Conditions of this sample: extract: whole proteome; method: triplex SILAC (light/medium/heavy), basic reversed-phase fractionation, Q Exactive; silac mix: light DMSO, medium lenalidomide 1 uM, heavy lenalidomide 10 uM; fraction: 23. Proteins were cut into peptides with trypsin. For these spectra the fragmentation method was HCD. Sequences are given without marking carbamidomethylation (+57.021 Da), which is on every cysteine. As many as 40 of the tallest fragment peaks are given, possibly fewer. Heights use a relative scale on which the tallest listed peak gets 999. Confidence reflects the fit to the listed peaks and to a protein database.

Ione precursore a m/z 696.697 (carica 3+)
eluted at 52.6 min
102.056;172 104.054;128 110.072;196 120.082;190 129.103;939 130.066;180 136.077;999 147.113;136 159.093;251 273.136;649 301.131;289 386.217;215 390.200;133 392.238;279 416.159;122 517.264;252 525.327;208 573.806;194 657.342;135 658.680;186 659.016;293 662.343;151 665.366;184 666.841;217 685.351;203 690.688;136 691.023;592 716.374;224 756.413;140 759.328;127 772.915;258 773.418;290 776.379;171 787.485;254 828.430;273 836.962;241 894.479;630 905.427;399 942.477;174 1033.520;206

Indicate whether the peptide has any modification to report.
No.

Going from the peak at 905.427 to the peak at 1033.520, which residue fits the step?
The peaks are 128.093 apart, matching lysine (K) with residue mass 128.095.

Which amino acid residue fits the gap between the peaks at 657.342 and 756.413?
Observed 99.071, residue mass 99.068, matched to valine (V).

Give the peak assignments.
147.113 is y1 | 390.200 is y3 | 776.379 is y6 | 905.427 is y7 | 1033.520 is y8 | 517.264 is y8^2 | 573.806 is y9^2 | 666.841 is y11^2 | 716.374 is y12^2 | 772.915 is y13^2 | 836.962 is y14^2 | 894.479 is y15^2 | 658.680 is y16^3 | 301.131 is b2 | 416.159 is b3 | 657.342 is b5 | 756.413 is b6 | 942.477 is b8 | 129.103 is y1-H2O | 130.066 is y2-NH3^2 | 273.136 is a2 | 690.688 is precursor-H2O^3 | 691.023 is precursor-NH3^3 | 102.056 is imm(E) | 159.093 is imm(W) | 659.016 is y16^3 13C | 773.418 is y13^2 13C

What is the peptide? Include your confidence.
NWDKLVGEIKEEEKNEK
Probability correct: 0.99